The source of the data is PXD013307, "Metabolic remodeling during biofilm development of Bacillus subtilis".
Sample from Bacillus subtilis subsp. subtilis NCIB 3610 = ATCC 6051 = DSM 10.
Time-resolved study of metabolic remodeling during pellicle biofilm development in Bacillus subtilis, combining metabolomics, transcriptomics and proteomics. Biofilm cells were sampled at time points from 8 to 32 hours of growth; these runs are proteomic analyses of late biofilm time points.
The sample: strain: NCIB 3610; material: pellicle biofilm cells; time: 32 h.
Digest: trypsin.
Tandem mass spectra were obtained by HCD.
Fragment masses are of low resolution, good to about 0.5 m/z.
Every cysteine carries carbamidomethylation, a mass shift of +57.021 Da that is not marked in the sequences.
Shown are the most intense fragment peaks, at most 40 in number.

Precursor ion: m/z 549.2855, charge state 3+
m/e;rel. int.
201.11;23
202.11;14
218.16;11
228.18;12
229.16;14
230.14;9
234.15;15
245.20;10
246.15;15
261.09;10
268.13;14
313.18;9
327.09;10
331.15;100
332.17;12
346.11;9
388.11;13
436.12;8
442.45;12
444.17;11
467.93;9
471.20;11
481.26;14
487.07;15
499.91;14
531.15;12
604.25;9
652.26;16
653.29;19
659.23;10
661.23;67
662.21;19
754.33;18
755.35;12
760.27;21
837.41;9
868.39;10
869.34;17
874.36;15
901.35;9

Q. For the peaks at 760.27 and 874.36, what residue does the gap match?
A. They sit 114.09 apart, and that matches asparagine (N) (residue mass 114.04).

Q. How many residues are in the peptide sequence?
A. Its length is 16 residues.

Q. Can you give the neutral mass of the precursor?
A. 1644.835 Da, where the mass equals 3 times (m/z − 1.00728).

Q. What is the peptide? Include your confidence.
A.
1. ATLGGVCLNVGCIPSK (99%)

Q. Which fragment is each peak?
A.
y2	234.15
b3-18	268.13
y3	331.15
y4	444.17
a6	471.20
y5	604.25
y12(2+)	652.26
b7	659.23
y6	661.23
y6+i	662.21
b8-18	754.33
y7	760.27
b9-18	868.39
y8	874.36

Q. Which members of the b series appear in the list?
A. b7.